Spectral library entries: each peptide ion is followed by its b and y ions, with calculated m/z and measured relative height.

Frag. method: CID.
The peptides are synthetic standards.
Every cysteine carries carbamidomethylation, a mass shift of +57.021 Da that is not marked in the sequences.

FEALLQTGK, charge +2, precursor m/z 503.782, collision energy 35
147.1128: 1 y1
204.1343: 2 y2
217.1239: 1 y4²⁺
277.1183: 42 b2
305.1819: 7 y3
330.2080: 1 y6²⁺
348.1554: 18 b3
365.7265: 1 y7²⁺
430.2478: 1 y8²⁺
433.2405: 19 y4
461.2395: 13 b4
546.3246: 32 y5
574.3235: 7 b5
659.4086: 20 y6
702.3821: 4 b6
730.4457: 100 y7
803.4298: 2 b7
859.4883: 4 y8
860.4512: 2 b8

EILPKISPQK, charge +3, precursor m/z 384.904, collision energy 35
147.1128: 1 y1
186.6157: 2 y3²⁺
230.1317: 2 y4²⁺
243.1339: 1 b2
275.1714: 1 y2
286.6738: 1 y5²⁺
291.1865: 1 b5²⁺
347.7285: 1 b6²⁺
350.7213: 8 y6²⁺
356.2180: 1 b3
372.2242: 9 y3
391.2445: 1 b7²⁺
399.2476: 100 y7²⁺
439.7709: 1 b8²⁺
453.2708: 1 b4
455.7896: 16 y8²⁺
459.2562: 5 y4
503.8002: 1 b9²⁺
512.3317: 1 y9²⁺
572.3402: 1 y5
581.3657: 1 b5
694.4498: 1 b6

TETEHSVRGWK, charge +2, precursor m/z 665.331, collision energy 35
231.0975: 10 b2
323.1952: 3 y5²⁺
332.1452: 5 b3
333.1921: 4 y2
343.1430: 2 b6²⁺
366.7112: 1 y6²⁺
390.2136: 11 y3
392.6772: 1 b7²⁺
435.2407: 21 y7²⁺
461.1878: 5 b4
470.7278: 7 b8²⁺
499.2385: 3 b9²⁺
499.7620: 10 y8²⁺
546.3147: 16 y4
550.2858: 100 y9²⁺
592.2782: 51 b10²⁺
598.2467: 17 b5
614.8071: 6 y10²⁺
645.3831: 13 y5
685.2787: 7 b6
732.4152: 52 y6
784.3472: 5 b7
869.4741: 54 y7
940.4483: 16 b8
997.4697: 8 b9
998.5167: 12 y8
1099.5643: 13 y9
1183.5491: 15 b10

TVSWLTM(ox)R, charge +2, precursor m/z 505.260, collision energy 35
175.1190: 2 y1
201.1234: 20 b2
268.6467: 1 y4²⁺
288.1554: 6 b3
322.1544: 3 y2
361.6863: 1 y5²⁺
405.2024: 27 y6²⁺
423.2020: 16 y3
454.7366: 2 y7²⁺
474.2347: 5 b4
536.2861: 20 y4
587.3188: 4 b5
688.3665: 1 b6
722.3654: 15 y5
809.3975: 100 y6
835.4019: 1 b7
908.4658: 1 y7

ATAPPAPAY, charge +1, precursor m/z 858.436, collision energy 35
244.1292: 1 b3
253.1183: 1 y2
341.1819: 1 b4
350.1711: 8 y3
421.2082: 1 y4
438.2347: 1 b5
509.2718: 39 b6
518.2609: 4 y5
606.3246: 1 b7
615.3137: 100 y6
677.3617: 16 b8
686.3508: 27 y7
787.3985: 1 y8

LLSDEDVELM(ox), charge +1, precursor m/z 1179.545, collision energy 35
408.1799: 2 y3
429.2344: 6 b4
507.2483: 6 y4
558.2770: 6 b5
622.2753: 4 y5
673.3039: 12 b6
751.3179: 4 y6
772.3723: 48 b7
866.3448: 4 y7
901.4149: 93 b8
953.3768: 14 y8
1014.4990: 100 b9
1066.4609: 1 y9